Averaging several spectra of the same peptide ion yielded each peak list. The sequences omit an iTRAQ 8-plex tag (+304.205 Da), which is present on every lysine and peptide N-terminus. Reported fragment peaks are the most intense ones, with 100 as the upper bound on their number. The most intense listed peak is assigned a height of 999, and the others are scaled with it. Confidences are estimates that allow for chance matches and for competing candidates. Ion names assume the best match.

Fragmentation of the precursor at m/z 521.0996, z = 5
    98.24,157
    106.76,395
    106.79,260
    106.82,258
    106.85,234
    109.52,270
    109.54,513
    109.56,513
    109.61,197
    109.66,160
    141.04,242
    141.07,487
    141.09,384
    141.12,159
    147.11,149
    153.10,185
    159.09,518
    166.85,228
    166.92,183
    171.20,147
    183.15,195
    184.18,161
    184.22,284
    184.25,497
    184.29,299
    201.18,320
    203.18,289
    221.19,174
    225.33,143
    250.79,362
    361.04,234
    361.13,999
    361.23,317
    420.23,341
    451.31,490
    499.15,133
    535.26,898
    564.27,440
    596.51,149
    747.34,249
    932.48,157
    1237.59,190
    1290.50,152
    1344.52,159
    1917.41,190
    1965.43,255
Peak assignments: {"y1": 451.31, "b1": 420.23, "b2": 535.26, "b4": 747.34, "immonium W": 159.09}
Sequence: DDPDFTWEVVKPLK
Reliability: very likely
Mods: only the fixed ones
Chemical formula: C100[13C]21H189N26[15N]3O33
Matched intensity: 18%
Residues whose order the peaks leave open: P3-D4, F5-L13

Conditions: The sample was prepared from Arabidopsis thaliana. Fragmentation type: HCD.